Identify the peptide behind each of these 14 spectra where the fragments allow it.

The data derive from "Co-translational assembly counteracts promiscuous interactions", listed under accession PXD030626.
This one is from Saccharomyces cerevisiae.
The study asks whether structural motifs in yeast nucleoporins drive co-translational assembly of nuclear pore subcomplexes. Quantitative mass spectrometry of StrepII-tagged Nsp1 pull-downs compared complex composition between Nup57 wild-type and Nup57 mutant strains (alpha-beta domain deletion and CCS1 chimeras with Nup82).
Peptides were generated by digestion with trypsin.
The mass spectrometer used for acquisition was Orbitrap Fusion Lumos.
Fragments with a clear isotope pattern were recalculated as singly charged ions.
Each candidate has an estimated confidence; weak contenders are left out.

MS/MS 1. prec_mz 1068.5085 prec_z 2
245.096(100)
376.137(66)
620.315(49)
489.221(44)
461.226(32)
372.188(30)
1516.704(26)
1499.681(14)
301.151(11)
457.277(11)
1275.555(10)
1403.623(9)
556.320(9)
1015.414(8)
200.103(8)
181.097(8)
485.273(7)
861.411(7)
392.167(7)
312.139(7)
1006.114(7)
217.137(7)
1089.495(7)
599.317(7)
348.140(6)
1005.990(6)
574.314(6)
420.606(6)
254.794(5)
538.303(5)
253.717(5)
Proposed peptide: TAQAINDFNNGEQLPM(+15.99)MIL (50%); or TAQAINDFNNGEQLPMM(+15.99)IL (45%)
The site of the modification is ambiguous.
Ion assignments (best match):
y5: 620.315
b3: 301.151
b4: 372.188
b5: 485.273
b6: 599.317
b8: 861.411
b10: 1089.495
b12: 1275.555
b13: 1403.623
b14: 1516.704
y5-CH4SO: 556.320
b14-NH3: 1499.681
a5: 457.277
int(PM(+15.99)M): 376.137
int(M(+15.99)MI): 392.167
int(LPM(+15.99)M): 489.221

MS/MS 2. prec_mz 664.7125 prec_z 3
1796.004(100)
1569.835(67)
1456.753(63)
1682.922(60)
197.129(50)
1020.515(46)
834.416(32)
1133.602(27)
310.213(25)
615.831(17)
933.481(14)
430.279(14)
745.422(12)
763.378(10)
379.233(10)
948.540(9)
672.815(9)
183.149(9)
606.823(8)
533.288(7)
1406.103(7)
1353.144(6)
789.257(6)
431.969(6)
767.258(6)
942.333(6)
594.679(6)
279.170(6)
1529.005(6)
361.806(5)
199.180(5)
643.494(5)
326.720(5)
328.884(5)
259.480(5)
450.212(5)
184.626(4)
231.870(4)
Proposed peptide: PVIIIGATNRPDSLDAALR (85%)
PTMs: none; Mass error: -0.4 ppm; Explained intensity: 57%
Ion assignments:
y4: 430.279
y7: 745.422
y14: 1456.753
y15: 1569.835
y16: 1682.922
y17: 1796.004
b2: 197.129
b3: 310.213

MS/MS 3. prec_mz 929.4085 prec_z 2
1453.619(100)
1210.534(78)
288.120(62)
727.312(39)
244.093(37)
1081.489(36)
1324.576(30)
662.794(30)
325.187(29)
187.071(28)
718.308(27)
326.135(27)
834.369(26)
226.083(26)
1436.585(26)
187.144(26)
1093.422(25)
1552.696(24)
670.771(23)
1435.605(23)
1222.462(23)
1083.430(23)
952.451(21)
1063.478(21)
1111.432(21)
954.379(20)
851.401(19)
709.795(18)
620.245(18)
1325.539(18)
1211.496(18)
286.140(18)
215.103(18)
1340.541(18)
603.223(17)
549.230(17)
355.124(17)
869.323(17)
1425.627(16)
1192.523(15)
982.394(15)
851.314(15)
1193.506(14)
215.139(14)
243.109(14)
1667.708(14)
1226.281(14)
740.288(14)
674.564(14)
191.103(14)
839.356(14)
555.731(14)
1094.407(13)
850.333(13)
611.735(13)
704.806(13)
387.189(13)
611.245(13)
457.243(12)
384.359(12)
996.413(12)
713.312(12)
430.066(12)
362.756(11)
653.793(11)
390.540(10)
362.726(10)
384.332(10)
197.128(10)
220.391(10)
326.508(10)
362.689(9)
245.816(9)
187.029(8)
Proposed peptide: LTQNQEHTEENEVDAT (99%)
PTMs: none; Mass error: +0.0 ppm; Explained intensity: 59%
Ion assignments:
y2: 191.103
b2: 215.139
b4: 457.243
b7: 851.401
b8: 952.451
b9: 1081.489
b10: 1210.534
b11: 1324.576
b11²⁺: 662.794
b12: 1453.619
b12²⁺: 727.312
b13: 1552.696
b14: 1667.708
b14²⁺: 834.369
y3-H2O: 288.120
y4-H2O: 387.189
b2-H2O: 197.128
b3-H2O: 325.187
b9-H2O: 1063.478
b10-H2O: 1192.523
b10-NH3: 1193.506
b11-H2O²⁺: 653.793
b12-H2O: 1435.605
b12-NH3: 1436.585
b12-H2O²⁺: 718.308
a2: 187.144
a12: 1425.627
int(DA): 187.071
int(VD): 215.103
int(EN-H2O): 226.083
int(QN): 243.109
int(EN): 244.093
int(VDA): 286.140

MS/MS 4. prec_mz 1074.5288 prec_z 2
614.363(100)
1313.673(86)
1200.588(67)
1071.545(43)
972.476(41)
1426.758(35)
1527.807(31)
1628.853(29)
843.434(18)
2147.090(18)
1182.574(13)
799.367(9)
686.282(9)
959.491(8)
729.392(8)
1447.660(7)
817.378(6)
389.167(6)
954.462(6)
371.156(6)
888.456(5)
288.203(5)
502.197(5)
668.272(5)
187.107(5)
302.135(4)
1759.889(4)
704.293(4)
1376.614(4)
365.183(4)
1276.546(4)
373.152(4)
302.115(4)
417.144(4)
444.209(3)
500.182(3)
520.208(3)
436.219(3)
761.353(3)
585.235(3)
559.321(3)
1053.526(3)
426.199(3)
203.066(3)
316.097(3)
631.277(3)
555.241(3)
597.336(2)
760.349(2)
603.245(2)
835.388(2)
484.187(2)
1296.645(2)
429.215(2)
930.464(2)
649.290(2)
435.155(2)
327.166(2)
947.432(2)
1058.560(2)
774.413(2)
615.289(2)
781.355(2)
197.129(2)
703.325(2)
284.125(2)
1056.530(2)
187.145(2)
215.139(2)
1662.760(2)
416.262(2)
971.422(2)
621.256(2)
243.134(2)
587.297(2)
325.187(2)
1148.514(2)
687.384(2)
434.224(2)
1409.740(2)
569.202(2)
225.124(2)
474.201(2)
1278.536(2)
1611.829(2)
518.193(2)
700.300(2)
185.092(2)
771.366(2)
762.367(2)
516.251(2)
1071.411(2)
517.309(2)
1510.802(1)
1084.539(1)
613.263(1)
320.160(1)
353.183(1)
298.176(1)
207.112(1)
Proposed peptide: SVDSMTTLLEVENDPTQLR (99%)
PTMs: none; Mass error: +0.7 ppm; Explained intensity: 76%
Ion assignments:
y2: 288.203
y3: 416.262
y4: 517.309
y5: 614.363
y6: 729.392
y7: 843.434
y8: 972.476
y9: 1071.545
y10: 1200.588
y11: 1313.673
y12: 1426.758
y13: 1527.807
y14: 1628.853
y15: 1759.889
b2: 187.107
b3: 302.135
b4: 389.167
b5: 520.208
b6: 621.256
b8: 835.388
y5-NH3: 597.336
y8-H2O: 954.462
y9-H2O: 1053.526
y10-H2O: 1182.574
y11-NH3: 1296.645
y12-NH3: 1409.740
y14-NH3: 1611.829
b3-H2O: 284.125
b4-H2O: 371.156
b5-H2O: 502.197
b6-H2O: 603.245
b7-H2O: 704.293
b8-H2O: 817.378
b9-H2O: 930.464
int(TL-CO): 187.145
int(TL-H2O): 197.129
int(DS): 203.066
int(TL): 215.139
int(LE-H2O): 225.124
int(LE): 243.134
int(PTQ): 327.166
int(DSMT): 435.155

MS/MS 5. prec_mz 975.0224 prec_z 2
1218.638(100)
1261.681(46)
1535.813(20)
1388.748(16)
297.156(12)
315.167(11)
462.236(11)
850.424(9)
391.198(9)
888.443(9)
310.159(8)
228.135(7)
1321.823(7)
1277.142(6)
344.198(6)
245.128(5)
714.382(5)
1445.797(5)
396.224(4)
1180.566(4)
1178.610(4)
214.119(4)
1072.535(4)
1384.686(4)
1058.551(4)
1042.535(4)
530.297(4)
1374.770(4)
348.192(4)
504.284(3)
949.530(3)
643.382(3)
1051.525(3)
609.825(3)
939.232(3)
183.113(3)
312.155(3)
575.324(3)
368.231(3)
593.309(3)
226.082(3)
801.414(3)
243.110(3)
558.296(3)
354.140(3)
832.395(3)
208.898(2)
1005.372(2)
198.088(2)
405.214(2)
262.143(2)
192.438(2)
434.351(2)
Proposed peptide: VNTVFGLPGDFNLSLLDK (90%)
PTMs: none; Mass error: -0.2 ppm; Explained intensity: 51%
Ion assignments:
y2: 262.143
y8: 949.530
y11: 1218.638
y11²⁺: 609.825
y13: 1388.748
y14: 1535.813
b2: 214.119
b3: 315.167
b3-H2O: 297.156
b4-H2O: 396.224
b7-NH3: 714.382
int(NL): 228.135
int(TVF): 348.192
int(TVFG): 405.214
int(NTVF): 462.236

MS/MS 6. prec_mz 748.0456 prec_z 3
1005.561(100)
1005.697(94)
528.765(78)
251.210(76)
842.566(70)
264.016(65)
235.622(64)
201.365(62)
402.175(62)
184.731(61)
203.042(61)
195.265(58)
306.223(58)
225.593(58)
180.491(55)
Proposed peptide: unassigned

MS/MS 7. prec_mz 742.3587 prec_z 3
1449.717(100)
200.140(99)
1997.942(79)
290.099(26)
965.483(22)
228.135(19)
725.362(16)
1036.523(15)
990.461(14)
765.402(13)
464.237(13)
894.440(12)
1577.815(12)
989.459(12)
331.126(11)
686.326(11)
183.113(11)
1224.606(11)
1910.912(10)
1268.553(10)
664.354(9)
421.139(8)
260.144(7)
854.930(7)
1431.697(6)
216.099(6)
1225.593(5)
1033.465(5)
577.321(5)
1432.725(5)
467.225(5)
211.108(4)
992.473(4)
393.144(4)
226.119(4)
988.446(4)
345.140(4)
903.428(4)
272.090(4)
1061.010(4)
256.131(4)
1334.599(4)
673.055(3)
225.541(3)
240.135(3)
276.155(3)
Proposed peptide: NISSDMKPQSTAAETSISTEK (99%)
PTMs: none; Mass error: +0.6 ppm; Explained intensity: 82%
Ion assignments:
y2: 276.155
y4: 464.237
y5: 577.321
y6: 664.354
y7: 765.402
y8: 894.440
y9: 965.483
y10: 1036.523
y12: 1224.606
y14: 1449.717
y14²⁺: 725.362
y15: 1577.815
y16²⁺: 854.930
y18: 1910.912
y19: 1997.942
b2: 228.135
y14-H2O: 1431.697
y17-H2O²⁺: 903.428
y19-H2O²⁺: 990.461
b2-NH3: 211.108
a2: 200.140
int(QS): 216.099
int(PQ): 226.119
int(MK): 260.144
int(SSD-H2O): 272.090
int(SSD): 290.099
int(SSDM): 421.139

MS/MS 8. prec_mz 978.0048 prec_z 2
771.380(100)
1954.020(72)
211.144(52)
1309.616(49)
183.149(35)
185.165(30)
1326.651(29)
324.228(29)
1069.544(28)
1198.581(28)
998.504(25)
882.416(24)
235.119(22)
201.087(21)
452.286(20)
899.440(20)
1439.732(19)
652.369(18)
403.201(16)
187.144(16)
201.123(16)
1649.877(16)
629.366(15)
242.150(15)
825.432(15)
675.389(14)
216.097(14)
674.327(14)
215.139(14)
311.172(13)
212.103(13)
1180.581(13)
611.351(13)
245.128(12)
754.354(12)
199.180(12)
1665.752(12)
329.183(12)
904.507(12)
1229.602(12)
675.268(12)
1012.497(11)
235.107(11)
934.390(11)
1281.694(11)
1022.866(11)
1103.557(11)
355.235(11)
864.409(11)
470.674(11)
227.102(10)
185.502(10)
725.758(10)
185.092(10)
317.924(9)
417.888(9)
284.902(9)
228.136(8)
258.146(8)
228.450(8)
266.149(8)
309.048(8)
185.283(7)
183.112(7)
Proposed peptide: SAFPLLQEAVQPHIGSFN (99%)
PTMs: none; Mass error: +0.1 ppm; Explained intensity: 46%
Ion assignments:
y6: 674.327
y7: 771.380
y8: 899.440
y9: 998.504
y10: 1069.544
y11: 1198.581
y12: 1326.651
y13: 1439.732
y15: 1649.877
y15²⁺: 825.432
b4: 403.201
b6: 629.366
b12: 1281.694
y7-NH3: 754.354
y8-NH3: 882.416
y11-H2O: 1180.581
y12-NH3: 1309.616
b6-H2O: 611.351
int(IGS): 258.146
int(PLL): 324.228
int(LLQ): 355.235
int(PLLQ): 452.286
int(PLLQEA): 652.369

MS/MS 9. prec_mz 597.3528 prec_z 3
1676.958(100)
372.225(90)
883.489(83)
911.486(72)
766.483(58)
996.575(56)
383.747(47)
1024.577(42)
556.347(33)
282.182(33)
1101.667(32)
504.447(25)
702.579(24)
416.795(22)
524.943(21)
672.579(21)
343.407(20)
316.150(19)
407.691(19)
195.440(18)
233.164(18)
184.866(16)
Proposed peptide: no confident match

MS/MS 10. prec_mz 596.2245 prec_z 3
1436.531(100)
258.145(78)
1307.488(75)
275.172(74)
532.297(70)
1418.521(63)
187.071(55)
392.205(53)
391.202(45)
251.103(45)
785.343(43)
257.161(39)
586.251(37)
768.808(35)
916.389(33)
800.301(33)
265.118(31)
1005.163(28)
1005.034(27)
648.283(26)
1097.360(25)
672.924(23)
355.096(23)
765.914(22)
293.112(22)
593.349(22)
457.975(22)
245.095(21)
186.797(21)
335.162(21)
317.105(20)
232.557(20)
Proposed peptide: ADYEDEM(+15.99)MHEEDQK with an M+1 precursor (90%); or ADYEDEMM(+15.99)HEEDQK with an M+1 precursor (5%)
The site of the modification is ambiguous.
PTMs: oxidation on M7; Explained intensity: 54%
Ion assignments (best match):
y2: 275.172
y5: 648.283
y6: 785.343
y7: 916.389
y10: 1307.488
y11: 1436.531
y12²⁺: 800.301
b2: 187.071
y2-H2O: 257.161
y2-NH3: 258.145
y11-H2O: 1418.521
int(YE-CO): 265.118
int(YE): 293.112

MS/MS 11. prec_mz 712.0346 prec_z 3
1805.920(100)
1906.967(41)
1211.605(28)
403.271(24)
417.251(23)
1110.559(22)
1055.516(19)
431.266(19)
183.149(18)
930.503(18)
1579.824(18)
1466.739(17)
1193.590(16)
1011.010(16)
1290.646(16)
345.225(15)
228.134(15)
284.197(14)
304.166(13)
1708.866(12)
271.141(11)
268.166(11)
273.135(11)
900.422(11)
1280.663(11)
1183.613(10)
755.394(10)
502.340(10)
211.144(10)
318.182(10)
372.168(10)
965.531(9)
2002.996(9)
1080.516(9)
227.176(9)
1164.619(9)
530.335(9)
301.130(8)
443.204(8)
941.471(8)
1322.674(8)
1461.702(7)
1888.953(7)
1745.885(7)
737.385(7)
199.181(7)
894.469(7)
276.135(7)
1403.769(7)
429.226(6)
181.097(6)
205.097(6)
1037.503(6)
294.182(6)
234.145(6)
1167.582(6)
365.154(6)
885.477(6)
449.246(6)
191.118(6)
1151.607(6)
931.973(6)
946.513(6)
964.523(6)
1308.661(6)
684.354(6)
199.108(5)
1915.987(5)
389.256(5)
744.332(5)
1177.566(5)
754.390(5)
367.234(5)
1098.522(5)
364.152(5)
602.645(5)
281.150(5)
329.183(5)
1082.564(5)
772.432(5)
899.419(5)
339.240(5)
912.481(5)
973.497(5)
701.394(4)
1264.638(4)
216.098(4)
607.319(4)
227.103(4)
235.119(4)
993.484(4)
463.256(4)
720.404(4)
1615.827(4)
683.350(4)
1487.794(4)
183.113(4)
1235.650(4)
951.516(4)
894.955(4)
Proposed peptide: none found

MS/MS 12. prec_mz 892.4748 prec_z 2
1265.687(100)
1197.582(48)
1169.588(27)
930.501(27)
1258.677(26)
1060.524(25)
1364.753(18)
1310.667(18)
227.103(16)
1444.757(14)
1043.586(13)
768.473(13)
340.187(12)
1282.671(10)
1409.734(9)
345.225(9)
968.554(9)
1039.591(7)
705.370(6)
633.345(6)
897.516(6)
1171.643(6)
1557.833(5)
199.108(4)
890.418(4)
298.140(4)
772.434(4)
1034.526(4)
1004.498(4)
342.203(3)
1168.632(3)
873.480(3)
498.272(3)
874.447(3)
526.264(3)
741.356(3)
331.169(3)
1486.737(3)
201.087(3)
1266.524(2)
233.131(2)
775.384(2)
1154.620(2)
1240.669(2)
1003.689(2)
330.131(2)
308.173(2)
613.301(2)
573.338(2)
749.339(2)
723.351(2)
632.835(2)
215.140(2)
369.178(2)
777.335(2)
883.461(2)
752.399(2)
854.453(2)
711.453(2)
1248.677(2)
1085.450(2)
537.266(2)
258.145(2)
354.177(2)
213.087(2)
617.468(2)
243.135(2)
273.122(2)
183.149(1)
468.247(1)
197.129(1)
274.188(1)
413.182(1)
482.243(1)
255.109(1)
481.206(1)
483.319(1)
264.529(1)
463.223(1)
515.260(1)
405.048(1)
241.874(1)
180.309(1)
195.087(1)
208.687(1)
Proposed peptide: PELWSQIGTAQLDGLR (99%)
PTMs: none; Mass error: +4.8 ppm; Explained intensity: 29%
Ion assignments:
y3: 345.225
y5: 573.338
y7: 772.434
y8: 873.480
y9: 930.501
y10: 1043.586
y11: 1171.643
y12: 1258.677
y13: 1444.757
y14: 1557.833
b2: 227.103
b3: 340.187
b4: 526.264
b5: 613.301
b6: 741.356
y11-NH3: 1154.620
y12-H2O: 1240.669
b6-H2O: 723.351
a2: 199.108
a4: 498.272
precursor-H2O²⁺: 883.461
int(LWSQ): 515.260

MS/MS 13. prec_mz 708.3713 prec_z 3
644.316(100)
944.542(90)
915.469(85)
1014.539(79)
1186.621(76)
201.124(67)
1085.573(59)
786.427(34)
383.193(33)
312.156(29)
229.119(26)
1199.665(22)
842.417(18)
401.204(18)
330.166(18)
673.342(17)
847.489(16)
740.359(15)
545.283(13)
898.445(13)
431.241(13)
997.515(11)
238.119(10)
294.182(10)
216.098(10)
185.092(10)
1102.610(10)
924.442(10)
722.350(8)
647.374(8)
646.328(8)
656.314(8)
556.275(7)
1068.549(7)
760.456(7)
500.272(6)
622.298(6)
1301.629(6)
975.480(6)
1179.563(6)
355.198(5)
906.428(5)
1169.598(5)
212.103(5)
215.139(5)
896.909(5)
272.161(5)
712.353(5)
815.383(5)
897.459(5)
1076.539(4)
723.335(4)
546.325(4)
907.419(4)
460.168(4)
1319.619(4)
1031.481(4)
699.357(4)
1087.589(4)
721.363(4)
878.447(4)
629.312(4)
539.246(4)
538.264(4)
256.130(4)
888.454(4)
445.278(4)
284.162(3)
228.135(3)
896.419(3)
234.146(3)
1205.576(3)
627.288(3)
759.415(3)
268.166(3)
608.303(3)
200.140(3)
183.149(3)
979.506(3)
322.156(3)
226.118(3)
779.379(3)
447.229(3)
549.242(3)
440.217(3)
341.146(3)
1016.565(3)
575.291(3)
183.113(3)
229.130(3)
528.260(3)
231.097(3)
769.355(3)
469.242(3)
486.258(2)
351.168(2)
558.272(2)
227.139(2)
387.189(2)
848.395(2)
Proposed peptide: PAVSNSPSPSPSAPSLTTGLGAK (99%)
PTMs: none; Mass error: +0.7 ppm; Explained intensity: 28%
Ion assignments:
y5: 445.278
y6: 546.325
y7: 647.374
y8: 760.456
y9: 847.489
y10: 944.542
y12: 1102.610
y13: 1199.665
b3: 268.166
b4: 355.198
b5: 469.242
b6: 556.275
b8: 740.359
b10: 924.442
b13: 1179.563
y2-H2O: 200.140
y2-NH3: 201.124
b6-H2O: 538.264
b6-NH3: 539.246
b8-H2O: 722.350
b8-NH3: 723.335
b10-H2O: 906.428
b10-NH3: 907.419
int(GLG): 228.135
int(PSA-H2O): 238.119
int(PSA): 256.130
int(TGL): 272.161
int(PSPSA): 440.217
int(PSLTT): 500.272

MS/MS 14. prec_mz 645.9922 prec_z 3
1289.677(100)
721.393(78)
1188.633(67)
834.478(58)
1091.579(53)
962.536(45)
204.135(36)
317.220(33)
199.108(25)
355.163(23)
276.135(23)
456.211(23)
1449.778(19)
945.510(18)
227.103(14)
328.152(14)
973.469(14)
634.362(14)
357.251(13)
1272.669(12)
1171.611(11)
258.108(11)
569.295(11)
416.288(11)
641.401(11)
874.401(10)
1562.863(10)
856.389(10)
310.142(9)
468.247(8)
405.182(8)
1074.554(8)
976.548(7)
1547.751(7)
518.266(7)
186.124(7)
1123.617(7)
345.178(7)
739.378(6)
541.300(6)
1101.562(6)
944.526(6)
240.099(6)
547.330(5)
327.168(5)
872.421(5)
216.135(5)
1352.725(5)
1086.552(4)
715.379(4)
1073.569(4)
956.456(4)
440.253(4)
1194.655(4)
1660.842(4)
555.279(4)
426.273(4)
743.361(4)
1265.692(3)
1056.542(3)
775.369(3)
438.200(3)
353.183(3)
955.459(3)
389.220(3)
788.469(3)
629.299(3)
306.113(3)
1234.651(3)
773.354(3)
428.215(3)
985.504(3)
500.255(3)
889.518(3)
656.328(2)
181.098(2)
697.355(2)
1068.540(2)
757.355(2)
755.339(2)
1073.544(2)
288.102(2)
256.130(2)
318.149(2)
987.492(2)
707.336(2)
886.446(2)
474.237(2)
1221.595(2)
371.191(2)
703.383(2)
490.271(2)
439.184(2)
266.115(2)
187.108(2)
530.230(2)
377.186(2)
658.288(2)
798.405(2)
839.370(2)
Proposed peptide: FQLPSAAFSTFPTVKS(+79.97)K (65%); or FQLPSAAFSTFPT(+79.97)VKSK (25%)
The site of the modification is ambiguous.
Ion assignments (best match):
y6: 739.378
y7: 886.446
y8: 987.492
y10: 1221.595
y14: 1547.751
y15: 1660.842
b2: 276.135
b3: 389.220
b7: 715.379
y2-H3PO4: 216.135
y6-H3PO4: 641.401
y7-H3PO4: 788.469
y8-H3PO4: 889.518
y9-H3PO4: 976.548
y10-H3PO4: 1123.617
y11-H3PO4: 1194.655
y12-H3PO4: 1265.692
y13-H3PO4: 1352.725
y14-H3PO4: 1449.778
y15-H3PO4: 1562.863